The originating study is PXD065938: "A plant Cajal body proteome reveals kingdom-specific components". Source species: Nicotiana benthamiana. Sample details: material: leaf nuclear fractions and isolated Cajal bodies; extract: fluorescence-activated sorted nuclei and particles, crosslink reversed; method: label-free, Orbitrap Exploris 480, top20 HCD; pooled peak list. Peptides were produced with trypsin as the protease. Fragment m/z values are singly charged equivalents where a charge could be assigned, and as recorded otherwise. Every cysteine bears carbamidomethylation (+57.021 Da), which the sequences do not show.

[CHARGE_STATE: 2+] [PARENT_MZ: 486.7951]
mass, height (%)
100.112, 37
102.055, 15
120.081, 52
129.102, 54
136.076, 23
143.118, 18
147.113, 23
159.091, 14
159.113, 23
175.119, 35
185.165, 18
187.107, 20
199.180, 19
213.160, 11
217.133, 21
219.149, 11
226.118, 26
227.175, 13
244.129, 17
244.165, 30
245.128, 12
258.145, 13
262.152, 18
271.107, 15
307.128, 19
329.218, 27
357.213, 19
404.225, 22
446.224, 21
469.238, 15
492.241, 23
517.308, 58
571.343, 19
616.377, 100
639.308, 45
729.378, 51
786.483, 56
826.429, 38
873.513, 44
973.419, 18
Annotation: 159.113: a2, 175.119: y1, 185.165: internal IV-CO, 187.107: b2, 213.160: internal IV, 226.118: b3-H2O, 244.129: b3, 245.128: y2-NH3, 258.145: internal SGI, 262.152: y2, 329.218: a4, 357.213: b4, 404.225: y4, 517.308: y5, 616.377: y6, 786.483: y8, 873.513: y9
Candidates:
1) VSGIVIAASR	high, 99%
Precursor mass error: -0.8 ppm
Intensity explained: 47%
Residues the ladder does not order: none